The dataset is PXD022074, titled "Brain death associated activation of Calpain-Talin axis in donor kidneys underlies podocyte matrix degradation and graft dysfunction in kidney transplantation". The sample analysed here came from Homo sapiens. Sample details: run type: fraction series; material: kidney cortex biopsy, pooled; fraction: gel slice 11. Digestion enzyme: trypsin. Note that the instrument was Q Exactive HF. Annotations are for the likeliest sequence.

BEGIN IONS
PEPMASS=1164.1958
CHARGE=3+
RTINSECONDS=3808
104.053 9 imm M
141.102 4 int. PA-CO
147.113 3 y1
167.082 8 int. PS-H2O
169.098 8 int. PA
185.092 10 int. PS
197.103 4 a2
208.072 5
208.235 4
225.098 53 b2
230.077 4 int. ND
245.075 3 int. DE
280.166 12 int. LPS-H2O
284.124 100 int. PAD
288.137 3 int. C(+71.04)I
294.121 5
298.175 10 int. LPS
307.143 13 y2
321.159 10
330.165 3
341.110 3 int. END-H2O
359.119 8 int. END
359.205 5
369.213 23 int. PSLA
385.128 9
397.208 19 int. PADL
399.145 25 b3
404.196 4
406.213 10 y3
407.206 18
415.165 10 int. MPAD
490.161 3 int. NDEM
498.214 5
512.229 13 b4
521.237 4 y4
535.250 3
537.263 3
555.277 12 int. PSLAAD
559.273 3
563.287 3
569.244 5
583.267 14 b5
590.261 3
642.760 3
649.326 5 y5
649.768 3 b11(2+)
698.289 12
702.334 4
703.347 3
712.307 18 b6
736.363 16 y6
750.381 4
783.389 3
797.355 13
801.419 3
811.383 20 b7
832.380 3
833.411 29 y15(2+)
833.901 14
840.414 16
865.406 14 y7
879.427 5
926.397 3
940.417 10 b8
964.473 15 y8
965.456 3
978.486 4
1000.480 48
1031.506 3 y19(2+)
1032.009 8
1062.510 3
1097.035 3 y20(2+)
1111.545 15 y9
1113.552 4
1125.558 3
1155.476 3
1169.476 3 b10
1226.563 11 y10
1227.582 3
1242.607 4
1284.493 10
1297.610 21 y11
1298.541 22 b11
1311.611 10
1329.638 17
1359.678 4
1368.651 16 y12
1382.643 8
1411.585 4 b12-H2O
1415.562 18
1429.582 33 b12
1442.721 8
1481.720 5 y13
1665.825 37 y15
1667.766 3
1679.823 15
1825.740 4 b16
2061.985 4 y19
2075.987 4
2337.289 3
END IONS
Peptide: SHC(+71.04)IAEVENDEMPADLPSLAADFVESKDVC(+57.02)K 0.90
Mods: propionamide on C3 and carbamidomethylation on C30; Molecular formula: C147H232N38O54S3; Error: -2.4 ppm; Share of listed intensity explained: 66%; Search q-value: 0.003; Protein match: Albumin (ALB, P02768); Species: Homo sapiens